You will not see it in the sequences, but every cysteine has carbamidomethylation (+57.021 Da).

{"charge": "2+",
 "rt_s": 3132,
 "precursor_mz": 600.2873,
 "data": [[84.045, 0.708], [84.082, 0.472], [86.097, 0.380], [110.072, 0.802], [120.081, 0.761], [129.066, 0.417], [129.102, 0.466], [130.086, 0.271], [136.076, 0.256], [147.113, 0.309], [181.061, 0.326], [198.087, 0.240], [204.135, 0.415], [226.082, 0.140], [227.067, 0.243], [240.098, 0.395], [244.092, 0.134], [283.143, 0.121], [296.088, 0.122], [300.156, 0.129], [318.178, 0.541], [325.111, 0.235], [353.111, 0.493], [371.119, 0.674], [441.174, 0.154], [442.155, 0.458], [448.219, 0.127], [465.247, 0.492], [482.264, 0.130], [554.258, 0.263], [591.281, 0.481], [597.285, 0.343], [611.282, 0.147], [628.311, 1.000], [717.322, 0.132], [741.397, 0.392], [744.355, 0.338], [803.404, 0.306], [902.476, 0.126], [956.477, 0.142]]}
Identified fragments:
  628.311 y5
  120.081 F immonium
  84.045 Q-17 immonium
  371.119 b4-17
  318.178 y3
  465.247 y4
  591.281 precursor-18^2
  84.082 K-17 immonium
  129.102 y1-18
  442.155 b5-17
  129.066 int(GA)
  204.135 y2
  741.397 y6
  86.097 L/I immonium
  147.113 y1
  130.086 y1-17
  554.258 b6-18
  136.076 Y immonium
  227.067 b2-17
  441.174 b5-18
  611.282 y5-17
  226.082 b2-18
  244.092 b2
  717.322 b7-18
  448.219 y4-17
Leading candidate: QDSGAIYFNGK
Estimated confidence: 99%
Mods: none | Chemical formula: C53H78N14O18 | Precursor error: -1.5 ppm | Explained intensity: 70% | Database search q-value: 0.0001 | Order not shown by the fragments: Q1-D2, S3-A5

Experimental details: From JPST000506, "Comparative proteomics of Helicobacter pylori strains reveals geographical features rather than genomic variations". The study profiles the whole proteomes of 7 Helicobacter pylori strains by LC-MS/MS. It searches the data against a non-redundant tryptic peptide database built from 52 sequenced H. pylori genomes, so that strains without a sequenced genome can also be analysed. Strains are clustered by proteome profile and compared with genome-based clustering, and phosphorylation sites are identified. Sample details: organism: Helicobacter pylori. Proteins were proteolysed with trypsin.